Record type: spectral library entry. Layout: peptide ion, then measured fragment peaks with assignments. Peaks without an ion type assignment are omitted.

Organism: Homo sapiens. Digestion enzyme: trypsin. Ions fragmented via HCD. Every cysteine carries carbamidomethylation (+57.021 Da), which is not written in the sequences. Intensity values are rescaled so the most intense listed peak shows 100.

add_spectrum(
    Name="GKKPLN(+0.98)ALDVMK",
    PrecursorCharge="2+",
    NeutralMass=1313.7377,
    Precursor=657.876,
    MZ=np.array([129.102, 1001.533, 186.124, 625.318, 147.113, 278.153, 397.208, 326.171, 492.248, 565.318, 676.369, 130.086, 791.397, 314.219, 377.222, 904.481, 169.097, 415.182, 938.529, 1129.625, 300.155, 510.293, 501.269, 469.768, 983.521, 648.867, 605.332, 296.208, 1037.597]),
    RelativeIntensity=np.array([100, 49, 21, 19, 14, 12, 11, 8, 8, 7, 7, 6, 6, 6, 5, 5, 5, 5, 4, 4, 4, 4, 3, 3, 3, 3, 2, 2, 2]),
    ion=["y1-18", "y9", "b2", "internal PLN(+0.98)ALD", "y1", "y2", "internal PLN(+0.98)A", "internal PLN(+0.98)", "y4", "y10^2", "y6", "y1-17", "y7", "b3", "y3", "y8", "b2-17", "internal N(+0.98)ALD", "b9", "y10", "internal LN(+0.98)A", "b10-18^2", "y9^2", "b9^2", "y9-18", "prec-18^2", "y5", "b3-18", "b10"]
)
Estimated confidence: firm, 99%

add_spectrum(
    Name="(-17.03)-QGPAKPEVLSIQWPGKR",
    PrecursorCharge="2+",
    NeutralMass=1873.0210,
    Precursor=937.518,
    MZ=np.array([1409.790, 266.113, 457.288, 971.542, 1084.625, 309.156, 297.192, 643.368, 465.245, 1183.695, 771.423, 337.150, 175.119, 769.447, 929.007, 1312.739, 884.511, 326.171, 1392.766, 705.399, 790.408, 440.260, 227.103, 928.513, 439.253, 691.337, 1391.773, 562.296, 1417.736, 1699.923, 903.492, 622.358, 200.139, 447.235, 853.485]),
    RelativeIntensity=np.array([100, 27, 14, 14, 12, 11, 8, 7, 7, 6, 6, 6, 5, 4, 4, 4, 3, 3, 3, 3, 3, 2, 2, 2, 2, 2, 2, 2, 2, 2, 2, 2, 2, 1, 1]),
    ion=["y12", "b3", "y4", "y8", "y9", "a4", "internal PAK", "y5", "b5", "y10", "y6", "b4", "y1", "y13^2", "prec-17^2", "y11", "y7", "internal PEV", "y12-17", "y12^2", "b8", "y4-17", "internal PE", "prec-18^2", "internal PEVL", "b7", "y12-18", "b6", "b13", "b16", "b9", "internal PAKPEV", "internal AK", "b5-18", "y15^2"]
)
Estimated confidence: firm, 99%